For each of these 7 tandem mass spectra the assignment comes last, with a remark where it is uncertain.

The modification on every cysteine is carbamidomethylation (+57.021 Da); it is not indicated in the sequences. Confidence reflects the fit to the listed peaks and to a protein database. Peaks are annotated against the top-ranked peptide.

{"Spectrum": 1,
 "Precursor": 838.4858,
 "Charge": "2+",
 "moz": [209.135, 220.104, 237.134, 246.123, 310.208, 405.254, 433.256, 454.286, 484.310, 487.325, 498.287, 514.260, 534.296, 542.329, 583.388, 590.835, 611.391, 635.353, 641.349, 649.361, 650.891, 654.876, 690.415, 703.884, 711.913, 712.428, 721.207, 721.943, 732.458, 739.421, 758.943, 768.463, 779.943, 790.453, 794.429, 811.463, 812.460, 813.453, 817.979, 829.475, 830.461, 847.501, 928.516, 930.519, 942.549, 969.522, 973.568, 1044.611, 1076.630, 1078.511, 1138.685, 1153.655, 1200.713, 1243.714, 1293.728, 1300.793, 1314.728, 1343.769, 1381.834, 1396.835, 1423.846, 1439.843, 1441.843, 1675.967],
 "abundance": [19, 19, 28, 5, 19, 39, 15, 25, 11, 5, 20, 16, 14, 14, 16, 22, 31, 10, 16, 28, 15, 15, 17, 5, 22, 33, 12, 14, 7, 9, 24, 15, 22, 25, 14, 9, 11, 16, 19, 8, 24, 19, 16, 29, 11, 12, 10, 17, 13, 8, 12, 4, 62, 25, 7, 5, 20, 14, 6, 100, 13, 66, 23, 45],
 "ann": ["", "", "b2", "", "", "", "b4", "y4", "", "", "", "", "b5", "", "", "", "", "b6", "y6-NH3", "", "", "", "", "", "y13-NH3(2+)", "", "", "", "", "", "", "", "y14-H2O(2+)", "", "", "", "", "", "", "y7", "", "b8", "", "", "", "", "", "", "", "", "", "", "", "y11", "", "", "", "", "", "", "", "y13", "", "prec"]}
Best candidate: VHPVTTLVK[+43.0058]GFHGIK (confidence 25%) / VHPVTTLVKGFHGIK[+43.0058] (confidence 10%) / another sequence or form (confidence 65%)

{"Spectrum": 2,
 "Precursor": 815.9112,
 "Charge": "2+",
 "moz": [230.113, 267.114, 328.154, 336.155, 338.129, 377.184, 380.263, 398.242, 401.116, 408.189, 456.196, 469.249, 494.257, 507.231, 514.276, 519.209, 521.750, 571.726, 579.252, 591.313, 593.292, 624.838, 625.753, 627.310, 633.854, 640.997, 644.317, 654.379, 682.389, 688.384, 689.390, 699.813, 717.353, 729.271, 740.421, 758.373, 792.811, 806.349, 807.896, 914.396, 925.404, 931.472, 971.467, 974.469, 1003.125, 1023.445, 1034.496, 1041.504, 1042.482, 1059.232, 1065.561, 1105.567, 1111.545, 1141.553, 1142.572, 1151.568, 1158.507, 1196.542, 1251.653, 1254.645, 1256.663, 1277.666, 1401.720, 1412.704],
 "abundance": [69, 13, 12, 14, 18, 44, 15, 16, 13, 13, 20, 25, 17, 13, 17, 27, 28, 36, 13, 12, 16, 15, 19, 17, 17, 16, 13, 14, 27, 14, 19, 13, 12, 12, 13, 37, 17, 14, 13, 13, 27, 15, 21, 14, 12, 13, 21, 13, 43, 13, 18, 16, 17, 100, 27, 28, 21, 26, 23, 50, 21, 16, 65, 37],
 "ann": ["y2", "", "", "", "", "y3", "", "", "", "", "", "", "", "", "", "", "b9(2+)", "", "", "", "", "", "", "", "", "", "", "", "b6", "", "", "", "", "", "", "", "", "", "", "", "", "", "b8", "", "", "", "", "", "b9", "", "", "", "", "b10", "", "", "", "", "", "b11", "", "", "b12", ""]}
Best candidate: KPVDIECEAVLFPN (confidence 85%) / another sequence or form (confidence 15%)
Error: +0.4 ppm | Protein: Mucin-2 (Muc5b, E9Q5I3) | Termini: one end was not made by the enzyme

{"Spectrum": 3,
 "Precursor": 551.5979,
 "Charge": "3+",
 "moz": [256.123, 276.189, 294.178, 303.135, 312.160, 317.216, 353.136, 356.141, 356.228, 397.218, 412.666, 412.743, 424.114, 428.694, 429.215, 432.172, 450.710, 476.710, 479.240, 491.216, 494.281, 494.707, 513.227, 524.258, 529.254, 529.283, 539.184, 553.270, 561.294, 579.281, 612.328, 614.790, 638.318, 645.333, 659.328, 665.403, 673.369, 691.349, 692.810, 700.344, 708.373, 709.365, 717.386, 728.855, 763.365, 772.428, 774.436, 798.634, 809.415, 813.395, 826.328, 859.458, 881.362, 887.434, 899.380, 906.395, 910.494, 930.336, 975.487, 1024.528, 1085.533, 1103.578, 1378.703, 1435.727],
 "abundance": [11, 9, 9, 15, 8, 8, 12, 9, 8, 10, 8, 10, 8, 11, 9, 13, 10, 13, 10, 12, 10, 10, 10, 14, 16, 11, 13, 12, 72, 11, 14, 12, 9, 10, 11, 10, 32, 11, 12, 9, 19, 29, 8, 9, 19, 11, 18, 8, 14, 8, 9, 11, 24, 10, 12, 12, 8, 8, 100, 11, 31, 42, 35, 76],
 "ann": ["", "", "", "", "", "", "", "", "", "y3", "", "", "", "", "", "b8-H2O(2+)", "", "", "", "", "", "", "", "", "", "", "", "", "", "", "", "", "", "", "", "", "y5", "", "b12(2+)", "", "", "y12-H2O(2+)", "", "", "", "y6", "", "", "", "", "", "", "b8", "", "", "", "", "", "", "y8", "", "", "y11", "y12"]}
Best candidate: GCGPEKDHVYLQLH (confidence 98%)
Error: -3.5 ppm | Protein: Succinate dehydrogenase [ubiquinone] flavoprotein subunit, mitochondrial (Sdha, Q8K2B3) | Termini: one end was not made by the enzyme

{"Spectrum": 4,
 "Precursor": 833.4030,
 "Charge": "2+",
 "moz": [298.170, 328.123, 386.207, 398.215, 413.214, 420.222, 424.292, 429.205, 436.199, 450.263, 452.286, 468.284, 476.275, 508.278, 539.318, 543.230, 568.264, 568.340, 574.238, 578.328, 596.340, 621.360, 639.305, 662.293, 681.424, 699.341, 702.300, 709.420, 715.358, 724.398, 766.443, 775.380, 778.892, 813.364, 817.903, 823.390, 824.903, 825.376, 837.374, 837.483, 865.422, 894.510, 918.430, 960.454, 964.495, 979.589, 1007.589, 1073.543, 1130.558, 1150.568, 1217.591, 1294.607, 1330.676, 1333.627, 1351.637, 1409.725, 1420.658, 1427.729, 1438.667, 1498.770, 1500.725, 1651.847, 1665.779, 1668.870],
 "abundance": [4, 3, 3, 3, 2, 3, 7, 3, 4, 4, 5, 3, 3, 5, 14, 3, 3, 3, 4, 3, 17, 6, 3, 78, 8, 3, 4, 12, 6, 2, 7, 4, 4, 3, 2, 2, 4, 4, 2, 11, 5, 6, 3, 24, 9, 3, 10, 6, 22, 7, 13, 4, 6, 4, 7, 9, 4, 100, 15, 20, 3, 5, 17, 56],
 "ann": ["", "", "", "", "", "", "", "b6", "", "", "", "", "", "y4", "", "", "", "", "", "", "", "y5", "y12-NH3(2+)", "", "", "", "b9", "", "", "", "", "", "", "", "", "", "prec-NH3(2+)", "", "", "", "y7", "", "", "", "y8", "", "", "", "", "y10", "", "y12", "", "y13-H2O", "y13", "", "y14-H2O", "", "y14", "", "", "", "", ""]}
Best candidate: GAVSGGSGEVDELFDVK (confidence 90%)
Error: +1.3 ppm | Protein: Coatomer subunit epsilon (Cope, O89079) | Termini: one end was not made by the enzyme

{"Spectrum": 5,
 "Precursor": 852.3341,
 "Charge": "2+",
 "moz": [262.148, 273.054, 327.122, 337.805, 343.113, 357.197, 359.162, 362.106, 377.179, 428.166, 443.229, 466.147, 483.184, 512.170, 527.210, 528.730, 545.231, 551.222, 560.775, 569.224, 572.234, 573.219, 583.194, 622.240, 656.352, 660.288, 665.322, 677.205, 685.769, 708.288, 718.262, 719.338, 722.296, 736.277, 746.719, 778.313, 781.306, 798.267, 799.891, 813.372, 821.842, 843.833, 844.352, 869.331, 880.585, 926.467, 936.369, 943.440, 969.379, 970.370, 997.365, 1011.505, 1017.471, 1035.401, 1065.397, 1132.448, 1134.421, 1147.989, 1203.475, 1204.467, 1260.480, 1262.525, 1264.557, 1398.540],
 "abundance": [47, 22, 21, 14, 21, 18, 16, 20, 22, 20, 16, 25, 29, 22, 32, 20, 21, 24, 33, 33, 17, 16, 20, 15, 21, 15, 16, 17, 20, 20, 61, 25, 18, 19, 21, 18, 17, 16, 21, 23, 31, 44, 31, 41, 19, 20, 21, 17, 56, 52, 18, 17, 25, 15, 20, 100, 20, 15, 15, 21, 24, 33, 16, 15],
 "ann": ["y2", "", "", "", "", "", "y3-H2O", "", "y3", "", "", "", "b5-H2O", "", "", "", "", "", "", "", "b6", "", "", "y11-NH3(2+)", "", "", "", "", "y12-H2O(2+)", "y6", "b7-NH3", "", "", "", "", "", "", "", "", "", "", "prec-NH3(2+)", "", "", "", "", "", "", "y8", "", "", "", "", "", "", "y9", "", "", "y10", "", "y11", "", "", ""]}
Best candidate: EADQGAYTCEAMN[+0.9840]SR (confidence 99%)
Error: -1.6 ppm | Protein: Basement membrane-specific heparan sulfate proteoglycan core protein (Hspg2, Q05793)

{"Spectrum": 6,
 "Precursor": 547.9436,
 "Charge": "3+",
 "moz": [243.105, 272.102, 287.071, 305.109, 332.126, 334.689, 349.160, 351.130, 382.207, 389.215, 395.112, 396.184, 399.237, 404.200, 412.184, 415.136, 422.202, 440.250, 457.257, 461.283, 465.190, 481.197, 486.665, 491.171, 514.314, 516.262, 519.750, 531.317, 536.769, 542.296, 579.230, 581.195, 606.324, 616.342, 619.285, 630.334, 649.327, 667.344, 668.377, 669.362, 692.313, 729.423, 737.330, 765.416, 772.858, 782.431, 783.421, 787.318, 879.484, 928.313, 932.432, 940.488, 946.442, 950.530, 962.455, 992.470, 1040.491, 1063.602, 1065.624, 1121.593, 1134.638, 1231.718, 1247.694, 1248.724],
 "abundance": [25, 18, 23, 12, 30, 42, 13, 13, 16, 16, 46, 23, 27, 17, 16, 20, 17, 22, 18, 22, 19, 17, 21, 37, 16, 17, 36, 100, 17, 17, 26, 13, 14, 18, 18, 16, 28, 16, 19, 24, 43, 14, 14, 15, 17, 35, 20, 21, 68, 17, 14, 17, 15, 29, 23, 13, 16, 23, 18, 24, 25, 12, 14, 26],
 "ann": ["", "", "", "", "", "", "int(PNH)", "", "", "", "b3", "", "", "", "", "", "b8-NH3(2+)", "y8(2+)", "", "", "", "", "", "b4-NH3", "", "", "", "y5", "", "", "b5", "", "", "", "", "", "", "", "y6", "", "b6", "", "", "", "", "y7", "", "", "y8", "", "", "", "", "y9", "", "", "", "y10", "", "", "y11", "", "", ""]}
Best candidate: N[-17.0265]CHLAIAPNHAVVSR (confidence 75%) / another sequence or form (confidence 25%)

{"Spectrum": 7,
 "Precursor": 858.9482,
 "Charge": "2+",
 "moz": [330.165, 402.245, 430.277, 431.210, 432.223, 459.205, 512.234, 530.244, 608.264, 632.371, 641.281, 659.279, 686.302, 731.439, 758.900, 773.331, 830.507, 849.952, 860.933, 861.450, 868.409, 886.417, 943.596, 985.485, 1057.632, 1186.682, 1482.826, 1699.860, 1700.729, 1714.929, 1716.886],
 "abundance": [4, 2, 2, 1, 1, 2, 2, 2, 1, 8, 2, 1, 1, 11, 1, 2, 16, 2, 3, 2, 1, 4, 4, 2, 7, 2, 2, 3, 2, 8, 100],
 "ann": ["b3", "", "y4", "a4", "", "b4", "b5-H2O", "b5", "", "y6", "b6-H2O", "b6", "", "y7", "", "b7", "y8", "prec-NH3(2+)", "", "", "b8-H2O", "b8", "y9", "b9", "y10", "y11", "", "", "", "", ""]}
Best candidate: TVEEAENIVVTTGVVR with an M+1 precursor (confidence 90%)
Protein: Gamma-synuclein (Sncg, Q9Z0F7)

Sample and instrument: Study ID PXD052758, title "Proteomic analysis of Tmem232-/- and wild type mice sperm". Source organism: Mus musculus. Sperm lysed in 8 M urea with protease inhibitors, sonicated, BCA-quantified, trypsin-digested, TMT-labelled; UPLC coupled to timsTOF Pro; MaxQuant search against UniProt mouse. Proteolysis was carried out with trypsin. The instrument in this experiment was timsTOF Pro. Where isotope peaks gave a fragment's charge, it was converted to its singly charged m/z.